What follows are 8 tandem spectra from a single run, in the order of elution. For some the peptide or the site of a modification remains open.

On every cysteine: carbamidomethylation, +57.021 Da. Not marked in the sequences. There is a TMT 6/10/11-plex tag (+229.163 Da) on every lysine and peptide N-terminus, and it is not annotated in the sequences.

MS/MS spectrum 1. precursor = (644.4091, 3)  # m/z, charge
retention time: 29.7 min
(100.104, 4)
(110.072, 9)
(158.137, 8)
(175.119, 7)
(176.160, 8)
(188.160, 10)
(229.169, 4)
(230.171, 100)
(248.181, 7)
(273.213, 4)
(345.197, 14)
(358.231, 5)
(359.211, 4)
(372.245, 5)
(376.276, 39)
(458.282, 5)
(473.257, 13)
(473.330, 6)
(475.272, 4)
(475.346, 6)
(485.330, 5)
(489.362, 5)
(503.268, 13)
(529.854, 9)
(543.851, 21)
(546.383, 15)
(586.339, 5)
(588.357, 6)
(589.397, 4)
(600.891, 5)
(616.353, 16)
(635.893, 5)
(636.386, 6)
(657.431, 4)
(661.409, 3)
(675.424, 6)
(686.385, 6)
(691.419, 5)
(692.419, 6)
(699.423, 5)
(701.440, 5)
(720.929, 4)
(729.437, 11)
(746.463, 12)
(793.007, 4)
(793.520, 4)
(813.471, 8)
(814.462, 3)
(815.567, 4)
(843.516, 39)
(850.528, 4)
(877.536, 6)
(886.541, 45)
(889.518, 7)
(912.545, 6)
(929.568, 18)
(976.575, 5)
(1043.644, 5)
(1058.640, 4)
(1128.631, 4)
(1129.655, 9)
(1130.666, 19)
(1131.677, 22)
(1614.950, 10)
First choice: DGTLLKPAEGIK with an M+2 precursor (0.99)
Cleavages seen: 10 of 11
Neutral mass: 1930.205 Da (M+2 peak)
Order not shown by the fragments: G2-T3
Peak identities: whole tag = 230.17 | b1 = 345.20 | y1 = 376.28 | a3 = 475.27 | y2 = 489.36 | b3 = 503.27 | b6²⁺ = 543.85 | y3 = 546.38 | a4 = 588.36 | y7²⁺ = 600.89 | b4 = 616.35 | y8²⁺ = 657.43 | y4 = 675.42 | b9²⁺ = 692.42 | a5 = 701.44 | b10²⁺ = 720.93 | b5 = 729.44 | y5 = 746.46 | y11²⁺ = 793.01 | y6 = 843.52

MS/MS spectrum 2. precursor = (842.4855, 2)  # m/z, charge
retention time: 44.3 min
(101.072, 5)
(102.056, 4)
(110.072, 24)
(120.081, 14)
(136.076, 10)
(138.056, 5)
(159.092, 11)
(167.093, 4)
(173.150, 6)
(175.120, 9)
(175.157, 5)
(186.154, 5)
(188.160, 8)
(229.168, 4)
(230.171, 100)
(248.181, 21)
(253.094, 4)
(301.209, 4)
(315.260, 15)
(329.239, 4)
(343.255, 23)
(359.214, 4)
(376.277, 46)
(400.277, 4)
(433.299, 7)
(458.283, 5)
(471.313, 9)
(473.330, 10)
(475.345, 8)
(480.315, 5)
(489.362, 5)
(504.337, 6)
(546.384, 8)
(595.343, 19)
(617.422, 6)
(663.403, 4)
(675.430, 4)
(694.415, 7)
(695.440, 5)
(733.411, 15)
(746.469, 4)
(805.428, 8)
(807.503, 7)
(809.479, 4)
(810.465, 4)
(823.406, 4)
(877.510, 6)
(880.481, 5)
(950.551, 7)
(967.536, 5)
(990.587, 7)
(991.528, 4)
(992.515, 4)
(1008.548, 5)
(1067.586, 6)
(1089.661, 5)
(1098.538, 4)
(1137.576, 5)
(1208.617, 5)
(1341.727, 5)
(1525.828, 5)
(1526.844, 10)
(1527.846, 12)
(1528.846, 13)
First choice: LQFDFQEAVK with an M+1 precursor (0.99)
Cleavages seen: 8 of 9
Neutral mass: 1682.956 Da (M+1 peak)
Order not shown by the fragments: F3-D4
Peak identities: imm Q = 101.07 | imm E = 102.06 | imm F = 120.08 | whole tag = 230.17 | a1 = 315.26 | b1 = 343.26 | y1 = 376.28 | b2 = 471.31 | y2 = 475.35 | y3 = 546.38 | y4 = 675.43 | b4 = 733.41 | b5 = 880.48 | y6 = 950.55 | b6 = 1008.55 | b7 = 1137.58 | b8 = 1208.62

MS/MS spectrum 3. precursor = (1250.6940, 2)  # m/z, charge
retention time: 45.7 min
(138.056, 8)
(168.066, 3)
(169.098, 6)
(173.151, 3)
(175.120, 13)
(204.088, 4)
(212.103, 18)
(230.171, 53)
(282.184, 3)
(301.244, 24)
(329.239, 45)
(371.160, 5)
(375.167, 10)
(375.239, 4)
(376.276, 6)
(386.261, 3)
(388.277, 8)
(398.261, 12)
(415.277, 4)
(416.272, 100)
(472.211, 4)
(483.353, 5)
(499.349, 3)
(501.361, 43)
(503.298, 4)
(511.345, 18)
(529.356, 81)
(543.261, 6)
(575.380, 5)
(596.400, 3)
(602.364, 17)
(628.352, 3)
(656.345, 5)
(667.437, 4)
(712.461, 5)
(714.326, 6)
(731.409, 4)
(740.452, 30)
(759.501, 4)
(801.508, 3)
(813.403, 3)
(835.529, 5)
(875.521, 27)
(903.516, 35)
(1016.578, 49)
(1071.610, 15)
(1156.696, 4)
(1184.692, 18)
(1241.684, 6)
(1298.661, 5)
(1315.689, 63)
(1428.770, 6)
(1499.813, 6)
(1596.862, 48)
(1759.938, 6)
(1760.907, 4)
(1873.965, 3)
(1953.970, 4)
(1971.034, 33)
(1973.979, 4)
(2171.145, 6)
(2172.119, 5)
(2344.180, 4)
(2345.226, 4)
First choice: VSLPNYPAIPSDATLEVQSLR with an M+1 precursor (0.99)
Cleavages seen: 15 of 20
Neutral mass: 2499.373 Da (M+1 peak)
Order not shown by the fragments: P10-D12, A13-L15, S19-L20
Peak identities: int. PA = 169.10 | y1 = 175.12 | int. PN = 212.10 | whole tag = 230.17 | int. PAI = 282.18 | a1 = 301.24 | b1 = 329.24 | int. PSDA = 371.16 | int. PNY = 375.17 | y3 = 375.24 | a2 = 388.28 | b2-H2O = 398.26 | b2 = 416.27 | a3 = 501.36 | y4 = 503.30 | b3-H2O = 511.35 | b3 = 529.36 | int. PNYPA = 543.26 | y5 = 602.36 | int. PNYPAI = 656.35 | a5 = 712.46 | y6 = 731.41 | b5 = 740.45 | a6 = 875.52 | b6 = 903.52 | y9 = 1016.58 | b8 = 1071.61 | a9 = 1156.70 | b9 = 1184.69 | prec-NH3²⁺ = 1241.68 | y12-NH3 = 1298.66 | y12 = 1315.69 | y13 = 1428.77 | y14 = 1499.81 | y15 = 1596.86 | y16 = 1759.94 | y17 = 1873.97 | y18 = 1971.03 | y20 = 2171.15

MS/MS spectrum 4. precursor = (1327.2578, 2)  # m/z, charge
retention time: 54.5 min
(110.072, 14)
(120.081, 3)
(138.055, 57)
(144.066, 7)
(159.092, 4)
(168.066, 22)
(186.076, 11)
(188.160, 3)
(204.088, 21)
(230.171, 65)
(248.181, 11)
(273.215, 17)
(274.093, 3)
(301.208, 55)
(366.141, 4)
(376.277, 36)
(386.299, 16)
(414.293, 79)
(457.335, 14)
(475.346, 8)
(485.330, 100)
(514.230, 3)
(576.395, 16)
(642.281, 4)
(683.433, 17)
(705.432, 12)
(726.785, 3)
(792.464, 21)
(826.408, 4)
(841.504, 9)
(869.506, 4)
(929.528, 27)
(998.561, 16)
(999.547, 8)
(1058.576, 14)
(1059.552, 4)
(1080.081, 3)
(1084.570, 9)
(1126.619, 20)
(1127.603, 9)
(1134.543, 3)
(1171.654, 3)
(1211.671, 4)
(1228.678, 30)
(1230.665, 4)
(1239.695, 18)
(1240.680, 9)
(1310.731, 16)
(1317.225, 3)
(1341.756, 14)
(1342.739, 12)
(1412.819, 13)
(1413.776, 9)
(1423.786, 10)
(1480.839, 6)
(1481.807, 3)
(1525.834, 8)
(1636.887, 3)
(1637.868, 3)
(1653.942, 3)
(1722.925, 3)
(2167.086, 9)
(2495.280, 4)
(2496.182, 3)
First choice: ALAPTWEQLALGLEHSETVK with an M+2 precursor (0.99)
Cleavages seen: 18 of 19
Neutral mass: 2652.501 Da (M+2 peak)
Order not shown by the fragments: P4-T5
Peak identities: imm H = 110.07 | imm W = 159.09 | whole tag = 230.17 | a1 = 273.22 | b1 = 301.21 | y1 = 376.28 | a2 = 386.30 | b2 = 414.29 | a3 = 457.34 | y2 = 475.35 | b3 = 485.33 | int. PTWE = 514.23 | y3 = 576.40 | b5 = 683.43 | y4 = 705.43 | y5 = 792.46 | b6 = 869.51 | y6 = 929.53 | b7 = 998.56 | y7 = 1058.58 | b18-H2O²⁺ = 1080.08 | b8 = 1126.62 | y8 = 1171.65 | y9 = 1228.68 | b9 = 1239.70 | b10 = 1310.73 | prec-H2O²⁺ = 1317.23 | y10 = 1341.76 | y11 = 1412.82 | b12 = 1480.84 | y13 = 1653.94

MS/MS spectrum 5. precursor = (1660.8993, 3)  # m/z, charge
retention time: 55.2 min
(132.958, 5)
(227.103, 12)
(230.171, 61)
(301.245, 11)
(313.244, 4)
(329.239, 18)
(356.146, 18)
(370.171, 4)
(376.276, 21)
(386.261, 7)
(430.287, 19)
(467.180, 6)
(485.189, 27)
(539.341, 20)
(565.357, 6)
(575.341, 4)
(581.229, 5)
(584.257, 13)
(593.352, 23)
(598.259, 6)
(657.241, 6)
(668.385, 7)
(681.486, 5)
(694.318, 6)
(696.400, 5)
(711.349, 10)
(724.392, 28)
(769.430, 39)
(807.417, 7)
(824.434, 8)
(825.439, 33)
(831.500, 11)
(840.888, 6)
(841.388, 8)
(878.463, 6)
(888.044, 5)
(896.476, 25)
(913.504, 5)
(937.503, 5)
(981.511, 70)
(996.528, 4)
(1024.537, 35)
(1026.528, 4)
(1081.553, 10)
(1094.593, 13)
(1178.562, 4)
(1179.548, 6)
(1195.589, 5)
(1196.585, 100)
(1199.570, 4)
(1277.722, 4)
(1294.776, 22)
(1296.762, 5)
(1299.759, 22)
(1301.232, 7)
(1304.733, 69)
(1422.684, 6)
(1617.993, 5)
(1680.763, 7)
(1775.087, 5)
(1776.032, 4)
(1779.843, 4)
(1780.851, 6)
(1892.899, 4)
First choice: VTYMTAQGDPEEEVIGTVMVPGSQNNLLLKPLLPDTEYK with an M+3 precursor (0.98)
Cleavages seen: 22 of 38
Neutral mass: 4979.676 Da (M+3 peak)
Order not shown by the fragments: P10-E11, I15-V20, P21-L28, P31-L32, P34-D35
Peak identities: int. PE = 227.10 | whole tag = 230.17 | a1 = 301.25 | b1 = 329.24 | int. PEE = 356.15 | int. PGSQ = 370.17 | y1 = 376.28 | b2 = 430.29 | int. PEEE = 485.19 | y2 = 539.34 | a3 = 565.36 | b3-H2O = 575.34 | int. PEEEV = 584.26 | b3 = 593.35 | int. PGSQNN = 598.26 | y3 = 668.39 | int. LLKP = 681.49 | a4 = 696.40 | b4 = 724.39 | y4 = 769.43 | b5 = 825.44 | y10²⁺ = 831.50 | b6-H2O = 878.46 | y11²⁺ = 888.04 | b6 = 896.48 | y6 = 981.51 | b7 = 1024.54 | b8 = 1081.55 | y7 = 1094.59 | b9-H2O = 1178.56 | b9-NH3 = 1179.55 | b9 = 1196.59 | y19²⁺ = 1299.76 | y9 = 1304.73 | b11 = 1422.68 | b13 = 1680.76 | y11 = 1775.09 | b14 = 1779.84 | b14 13C = 1780.85

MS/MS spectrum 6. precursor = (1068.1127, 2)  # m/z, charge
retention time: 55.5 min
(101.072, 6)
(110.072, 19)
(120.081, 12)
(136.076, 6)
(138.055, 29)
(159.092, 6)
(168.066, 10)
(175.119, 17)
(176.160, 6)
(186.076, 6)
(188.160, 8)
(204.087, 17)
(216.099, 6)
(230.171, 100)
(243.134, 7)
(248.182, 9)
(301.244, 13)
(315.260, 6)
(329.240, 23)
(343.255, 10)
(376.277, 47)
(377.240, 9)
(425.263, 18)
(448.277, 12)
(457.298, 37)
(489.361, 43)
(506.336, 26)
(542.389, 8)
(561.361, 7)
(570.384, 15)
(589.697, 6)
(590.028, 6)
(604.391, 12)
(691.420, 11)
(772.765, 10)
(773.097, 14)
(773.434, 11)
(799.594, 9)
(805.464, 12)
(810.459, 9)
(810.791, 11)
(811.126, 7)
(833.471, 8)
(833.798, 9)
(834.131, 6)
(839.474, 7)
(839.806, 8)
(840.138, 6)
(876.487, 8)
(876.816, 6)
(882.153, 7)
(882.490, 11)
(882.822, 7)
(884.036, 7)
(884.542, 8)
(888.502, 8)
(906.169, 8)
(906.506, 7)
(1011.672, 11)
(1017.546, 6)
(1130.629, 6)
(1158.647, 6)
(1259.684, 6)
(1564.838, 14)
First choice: VQLPTETLQELLDLHR with an M+1 precursor (0.70); or something else (0.30)
Neutral mass: 2134.211 Da (M+1 peak)
Peak identities: imm Q = 101.07 | imm H = 110.07 | y1 = 175.12 | whole tag = 230.17 | a1 = 301.24 | b1 = 329.24 | y3 = 425.26 | b2 = 457.30 | a3 = 542.39 | b3 = 570.38 | y13 = 1564.84

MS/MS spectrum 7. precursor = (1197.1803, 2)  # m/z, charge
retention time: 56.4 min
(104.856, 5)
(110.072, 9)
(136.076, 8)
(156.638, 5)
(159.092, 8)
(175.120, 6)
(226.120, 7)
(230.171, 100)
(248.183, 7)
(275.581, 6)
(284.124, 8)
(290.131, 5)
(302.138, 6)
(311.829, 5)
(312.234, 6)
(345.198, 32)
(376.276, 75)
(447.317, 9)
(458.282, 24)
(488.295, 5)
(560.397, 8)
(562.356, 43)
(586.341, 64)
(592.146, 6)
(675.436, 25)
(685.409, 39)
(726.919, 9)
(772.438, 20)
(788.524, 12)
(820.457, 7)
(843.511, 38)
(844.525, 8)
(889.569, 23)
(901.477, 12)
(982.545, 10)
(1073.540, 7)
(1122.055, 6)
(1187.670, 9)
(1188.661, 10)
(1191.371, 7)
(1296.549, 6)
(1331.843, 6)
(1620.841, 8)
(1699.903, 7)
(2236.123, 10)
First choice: DLQVSETAETSLTLLWK with an M+1 precursor (0.99)
Cleavages seen: 11 of 16
Neutral mass: 2392.346 Da (M+1 peak)
Order not shown by the fragments: T7-L12
Peak identities: imm W = 159.09 | whole tag = 230.17 | b1 = 345.20 | y1 = 376.28 | b2 = 458.28 | y2 = 562.36 | b3 = 586.34 | y3 = 675.44 | b4 = 685.41 | b5 = 772.44 | y4 = 788.52 | y5 = 889.57 | b6 = 901.48 | prec-H2O²⁺ = 1187.67 | b14-H2O = 1699.90

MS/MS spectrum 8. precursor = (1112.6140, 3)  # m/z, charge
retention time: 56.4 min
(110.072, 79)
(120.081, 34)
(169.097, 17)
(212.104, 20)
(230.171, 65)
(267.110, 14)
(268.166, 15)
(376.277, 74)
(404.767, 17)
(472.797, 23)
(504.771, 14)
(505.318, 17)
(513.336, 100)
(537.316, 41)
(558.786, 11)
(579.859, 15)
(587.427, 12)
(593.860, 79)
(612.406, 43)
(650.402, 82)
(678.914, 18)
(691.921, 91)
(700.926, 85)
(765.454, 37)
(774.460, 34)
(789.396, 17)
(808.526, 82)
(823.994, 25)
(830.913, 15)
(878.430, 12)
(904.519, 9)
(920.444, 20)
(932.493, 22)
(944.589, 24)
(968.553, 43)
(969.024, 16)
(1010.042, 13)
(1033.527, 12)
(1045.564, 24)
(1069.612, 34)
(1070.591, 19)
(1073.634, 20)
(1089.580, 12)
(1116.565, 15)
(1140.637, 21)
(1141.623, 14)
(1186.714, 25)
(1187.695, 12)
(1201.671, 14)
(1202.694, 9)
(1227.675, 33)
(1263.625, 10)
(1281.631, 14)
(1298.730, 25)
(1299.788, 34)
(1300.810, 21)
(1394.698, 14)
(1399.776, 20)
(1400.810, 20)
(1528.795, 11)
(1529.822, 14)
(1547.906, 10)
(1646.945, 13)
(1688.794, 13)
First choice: KIEDELITFVCETASATCPVVHK with an M+1 precursor (0.99)
Cleavages seen: 19 of 22
Neutral mass: 3334.820 Da (M+1 peak)
Order not shown by the fragments: I2-D4, P19-V20
Peak identities: imm H = 110.07 | imm F = 120.08 | whole tag = 230.17 | y1 = 376.28 | y5²⁺ = 404.77 | b4²⁺ = 472.80 | y2 = 513.34 | b5²⁺ = 537.32 | b1 = 587.43 | b6²⁺ = 593.86 | y3 = 612.41 | b7²⁺ = 650.40 | b8-H2O²⁺ = 691.92 | b8²⁺ = 700.93 | b9-H2O²⁺ = 765.45 | b9²⁺ = 774.46 | y5 = 808.53 | b10²⁺ = 823.99 | b4 = 944.59 | y6 = 968.55 | b13-H2O²⁺ = 1010.04 | b14-H2O²⁺ = 1045.56 | y7 = 1069.61 | b5 = 1073.63 | b15-NH3²⁺ = 1089.58 | y8 = 1140.64 | b6 = 1186.71 | y9 = 1227.68 | y10 = 1298.73 | b7 = 1299.79 | y11 = 1399.78 | y12 = 1528.80 | b9 = 1547.91

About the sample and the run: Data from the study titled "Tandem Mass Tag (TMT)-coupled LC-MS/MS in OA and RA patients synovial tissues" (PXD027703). Sample species: Homo sapiens. Sample conditions: run type: fraction series; material: synovial tissue; mixed groups: rheumatoid arthritis pools and osteoarthritis pools; extract: high pH reversed-phase peptide fraction. Proteins were digested with trypsin. MS/MS on Q Exactive, fragmentation by HCD.